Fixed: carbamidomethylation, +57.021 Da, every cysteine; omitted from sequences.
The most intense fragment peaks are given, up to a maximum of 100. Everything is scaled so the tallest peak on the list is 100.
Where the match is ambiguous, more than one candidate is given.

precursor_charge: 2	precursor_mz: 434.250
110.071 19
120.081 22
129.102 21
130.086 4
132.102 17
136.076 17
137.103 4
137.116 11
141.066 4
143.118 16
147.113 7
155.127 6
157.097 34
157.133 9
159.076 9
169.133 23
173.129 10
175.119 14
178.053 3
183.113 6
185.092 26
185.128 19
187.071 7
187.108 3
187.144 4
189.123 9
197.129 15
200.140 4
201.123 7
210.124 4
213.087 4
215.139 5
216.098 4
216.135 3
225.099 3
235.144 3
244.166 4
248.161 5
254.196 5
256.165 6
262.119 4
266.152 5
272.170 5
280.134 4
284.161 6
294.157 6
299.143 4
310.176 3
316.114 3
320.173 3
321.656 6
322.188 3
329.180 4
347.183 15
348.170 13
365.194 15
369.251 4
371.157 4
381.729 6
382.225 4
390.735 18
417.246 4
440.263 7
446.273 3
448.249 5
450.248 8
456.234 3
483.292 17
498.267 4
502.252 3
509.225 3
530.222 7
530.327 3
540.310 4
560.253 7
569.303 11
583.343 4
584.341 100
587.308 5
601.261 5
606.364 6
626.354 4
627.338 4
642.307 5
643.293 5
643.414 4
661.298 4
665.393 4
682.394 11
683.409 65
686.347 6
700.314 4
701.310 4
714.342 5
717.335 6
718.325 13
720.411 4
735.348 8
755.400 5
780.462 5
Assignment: SPVTNIAR[+10.0083]
Reliability: 99%
PTMs: a heavy SILAC label on R8
Elemental formula: C30[13C]6H64N8[15N]4O12
Theoretical neutral mass: 866.4849 Da
Protein's organism: Homo sapiens
Order not shown by the fragments: none
Fragment annotation: 185.128: y1, 256.165: y2, 369.251: y3, 483.292: y4, 584.341: y5, 683.409: y6, 780.462: y7, 390.735: y7^2, 185.092: b2, 284.161: b3, 665.393: y6-H2O, 381.729: y7-H2O^2, 382.225: y7-NH3^2, 266.152: b3-H2O, 157.097: a2, 329.180: internal-TNI

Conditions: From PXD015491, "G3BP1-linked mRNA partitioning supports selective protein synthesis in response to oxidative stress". Origin (species): Homo sapiens. Sample conditions: strain: PC-3; material: cells; extract: streptavidin pull-down of APEX-biotinylated proteins; silac mix: light empty-vector APEX control and heavy APEX-G3BP1. Digestion was done with trypsin. These are HCD spectra acquired on Orbitrap Fusion Lumos.